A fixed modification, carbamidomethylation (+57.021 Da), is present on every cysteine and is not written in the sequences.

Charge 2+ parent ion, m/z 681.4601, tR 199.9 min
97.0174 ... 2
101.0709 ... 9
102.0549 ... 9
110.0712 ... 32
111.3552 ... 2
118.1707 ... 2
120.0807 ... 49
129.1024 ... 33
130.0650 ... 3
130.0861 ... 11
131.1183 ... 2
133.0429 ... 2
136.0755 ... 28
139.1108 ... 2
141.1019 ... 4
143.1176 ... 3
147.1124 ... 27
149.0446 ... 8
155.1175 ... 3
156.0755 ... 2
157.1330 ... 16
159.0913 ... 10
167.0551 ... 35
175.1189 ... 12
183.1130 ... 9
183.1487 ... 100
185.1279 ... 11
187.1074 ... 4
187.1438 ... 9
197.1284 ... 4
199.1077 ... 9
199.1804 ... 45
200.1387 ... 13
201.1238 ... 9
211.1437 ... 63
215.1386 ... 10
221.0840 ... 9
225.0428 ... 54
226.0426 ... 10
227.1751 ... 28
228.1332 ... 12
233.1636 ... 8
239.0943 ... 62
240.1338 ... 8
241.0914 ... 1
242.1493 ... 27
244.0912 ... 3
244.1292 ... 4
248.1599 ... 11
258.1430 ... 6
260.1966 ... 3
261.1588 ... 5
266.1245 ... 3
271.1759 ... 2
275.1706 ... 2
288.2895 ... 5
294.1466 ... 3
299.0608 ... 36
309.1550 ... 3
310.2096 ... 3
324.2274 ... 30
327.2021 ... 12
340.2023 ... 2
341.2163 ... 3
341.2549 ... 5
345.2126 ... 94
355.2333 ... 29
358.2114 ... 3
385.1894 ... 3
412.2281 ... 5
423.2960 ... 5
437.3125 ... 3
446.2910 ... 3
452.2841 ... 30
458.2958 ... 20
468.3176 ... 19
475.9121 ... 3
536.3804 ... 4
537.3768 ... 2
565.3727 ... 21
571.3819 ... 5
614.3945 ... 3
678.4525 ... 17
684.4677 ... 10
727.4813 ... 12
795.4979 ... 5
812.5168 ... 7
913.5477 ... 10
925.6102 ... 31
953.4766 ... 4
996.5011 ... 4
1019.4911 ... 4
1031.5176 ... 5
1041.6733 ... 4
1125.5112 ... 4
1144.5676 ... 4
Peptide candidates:
1) ILPILQILLPTK, firm, 99%
Molecular formula: C67H120N14O15; Error: -0.1 ppm; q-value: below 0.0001; Source protein: Short-chain dehydrogenase/reductase 3 (A0A3Q0KBA7); Taxon: Schistosoma mansoni; Observed mass: 1360.906 Da; Order not fixed by the main ion series: none
Interpreted peaks:
* 147.1124 = y1 +K
* 248.1599 = y2 +T
* 345.2126 = y3 +P
* 458.2958 = y4 +L
* 571.3819 = y5 +L
* 684.4677 = y6 +I
* 812.5168 = y7 +Q
* 925.6102 = y8 +L
* 227.1751 = b2 +IL
* 324.2274 = b3 +P
* 437.3125 = b4 +I
* 678.4525 = b6 +LQ
* 129.1024 = y1-H2O
* 130.0861 = y1-NH3
* 327.2021 = y3-H2O
* 795.4979 = y7-NH3
* 199.1804 = a2
* 355.2333 = int ILQ
* 452.2841 = int PILQ
* 468.3176 = int ILQI
* 565.3727 = int PILQI
* 101.0709 = imm. Q

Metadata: Sample organism: Schistosoma mansoni. The study maps the proteins of the esophagus and gut of adult Schistosoma mansoni to find vaccine candidates targeted by protective immunity. Dissected esophageal fragments and male heads were compared by shotgun proteomics with the posterior third of the male body, used as a reference proteome for relative quantification. Experimental condition: material: male head; time: adult, 45 days after mouse infection; sex: male. Proteins were subjected to digestion with trypsin.